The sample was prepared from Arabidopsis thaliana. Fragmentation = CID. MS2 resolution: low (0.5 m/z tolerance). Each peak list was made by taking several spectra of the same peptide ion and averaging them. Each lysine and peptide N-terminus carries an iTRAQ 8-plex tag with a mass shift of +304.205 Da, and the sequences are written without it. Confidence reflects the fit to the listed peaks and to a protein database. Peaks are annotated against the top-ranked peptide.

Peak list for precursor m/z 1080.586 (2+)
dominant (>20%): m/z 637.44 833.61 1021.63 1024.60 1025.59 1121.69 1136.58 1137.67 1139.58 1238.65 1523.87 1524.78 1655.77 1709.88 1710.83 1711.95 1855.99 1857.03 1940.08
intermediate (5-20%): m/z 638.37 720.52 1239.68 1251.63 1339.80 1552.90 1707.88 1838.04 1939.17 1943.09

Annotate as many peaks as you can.
y3+ 637.44; y7+ 1021.63; y8+ 1136.58; y9+ 1251.63; y13+ 1655.77; b7+ 1024.60; b8+ 1139.58; b9+ 1238.65; b12+ 1523.87; b14+ 1709.88; b8-H2O+ 1121.69; y3+ 13C 638.37; b7+ 13C 1025.59; y8+ 13C 1137.67; b9+ 13C 1239.68; b12+ 13C 1524.78; b14+ 13C 1710.83

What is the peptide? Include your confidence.
SIGFISDDVGLDADK
Posterior probability: 0.99